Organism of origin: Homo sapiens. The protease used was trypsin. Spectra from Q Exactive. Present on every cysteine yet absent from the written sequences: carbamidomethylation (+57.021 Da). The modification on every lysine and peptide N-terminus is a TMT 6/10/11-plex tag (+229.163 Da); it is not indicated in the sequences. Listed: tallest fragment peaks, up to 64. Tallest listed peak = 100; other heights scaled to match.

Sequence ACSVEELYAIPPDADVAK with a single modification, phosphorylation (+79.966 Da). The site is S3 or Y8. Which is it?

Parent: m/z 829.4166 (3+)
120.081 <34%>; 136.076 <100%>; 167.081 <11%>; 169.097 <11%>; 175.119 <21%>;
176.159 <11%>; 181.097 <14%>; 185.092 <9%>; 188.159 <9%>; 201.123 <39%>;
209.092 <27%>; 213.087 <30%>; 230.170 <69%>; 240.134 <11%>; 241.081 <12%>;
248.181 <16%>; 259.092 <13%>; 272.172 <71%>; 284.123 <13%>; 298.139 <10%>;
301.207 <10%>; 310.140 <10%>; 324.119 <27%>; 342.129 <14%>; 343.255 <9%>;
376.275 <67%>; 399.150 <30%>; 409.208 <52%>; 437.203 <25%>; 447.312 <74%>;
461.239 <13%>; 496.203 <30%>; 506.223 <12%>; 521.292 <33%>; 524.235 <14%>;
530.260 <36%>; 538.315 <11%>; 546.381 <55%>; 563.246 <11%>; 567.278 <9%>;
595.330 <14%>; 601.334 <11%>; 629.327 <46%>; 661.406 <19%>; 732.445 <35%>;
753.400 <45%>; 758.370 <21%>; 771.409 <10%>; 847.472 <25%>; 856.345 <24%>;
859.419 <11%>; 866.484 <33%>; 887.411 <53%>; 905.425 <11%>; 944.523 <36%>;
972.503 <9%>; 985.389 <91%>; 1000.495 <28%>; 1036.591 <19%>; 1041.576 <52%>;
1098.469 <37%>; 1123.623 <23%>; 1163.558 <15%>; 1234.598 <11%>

The modification sits at S3, so the peptide is ACS[+79.9663]VEELYAIPPDADVAK. The ions b5 at 856.345, b6 at 985.389 and b7 at 1098.469 fit S3 and not Y8.

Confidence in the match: 0.99
Fragment assignments:
136.076  immonium Y
185.092  int. PD-28
213.087  int. PD
230.170  whole tag
241.081  int. EE-18
259.092  int. EE
284.123  int. PDA
301.207  b1
310.140  int. PPD
376.275  y1
399.150  int. PDAD
447.312  y2
461.239  b2
496.203  int. PPDAD
521.292  y8^2+
530.260  b3-98
546.381  y3
629.327  b4-98
661.406  y4
732.445  y5
758.370  b5-98
847.472  y6
856.345  b5
887.411  b6-98
944.523  y7
985.389  b6
1000.495  b7-98
1041.576  y8
1098.469  b7
1163.558  b8-98
1234.598  b9-98